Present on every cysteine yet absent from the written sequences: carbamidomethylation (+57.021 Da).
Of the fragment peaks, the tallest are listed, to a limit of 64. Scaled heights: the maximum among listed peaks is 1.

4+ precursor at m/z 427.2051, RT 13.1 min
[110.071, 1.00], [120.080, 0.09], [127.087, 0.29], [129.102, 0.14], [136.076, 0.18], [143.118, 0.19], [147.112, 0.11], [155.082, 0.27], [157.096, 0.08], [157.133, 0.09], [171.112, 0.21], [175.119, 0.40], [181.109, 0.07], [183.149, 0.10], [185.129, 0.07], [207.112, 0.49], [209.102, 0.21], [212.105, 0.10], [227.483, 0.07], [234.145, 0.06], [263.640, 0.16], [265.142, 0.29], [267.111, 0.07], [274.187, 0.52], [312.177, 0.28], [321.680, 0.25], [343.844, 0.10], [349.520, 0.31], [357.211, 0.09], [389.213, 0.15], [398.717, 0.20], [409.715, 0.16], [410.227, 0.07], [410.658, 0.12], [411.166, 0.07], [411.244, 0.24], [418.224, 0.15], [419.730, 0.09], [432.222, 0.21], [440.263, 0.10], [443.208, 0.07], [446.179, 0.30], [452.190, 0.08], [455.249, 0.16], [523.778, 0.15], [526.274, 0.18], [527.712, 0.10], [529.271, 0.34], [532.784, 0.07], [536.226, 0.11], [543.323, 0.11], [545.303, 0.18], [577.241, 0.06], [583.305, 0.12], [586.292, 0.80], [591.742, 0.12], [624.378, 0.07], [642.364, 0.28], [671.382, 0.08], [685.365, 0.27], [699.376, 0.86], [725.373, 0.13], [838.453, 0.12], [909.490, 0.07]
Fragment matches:
  110.071 Imm-H
  175.119 y1
  446.179 b8²⁺
  312.177 y2
  411.244 y3
  136.076 Imm-Y
  591.742 b10²⁺
  410.658 b7²⁺
  527.712 b9²⁺
  452.190 b4
Sequence: HQADACHAYQIVHR (prob. 0.98)
Modified residues: only the fixed ones
Elemental formula: C72H108N26O21S
Matched intensity: 22%
Bonds covered: 8 of 13
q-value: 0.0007

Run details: Species sampled: Bos taurus. Recorded for this sample: strain: Holstein; material: rumen epithelium. Protein digestion was performed with trypsin. The instrument was Q Exactive HF, and the fragmentation method was HCD.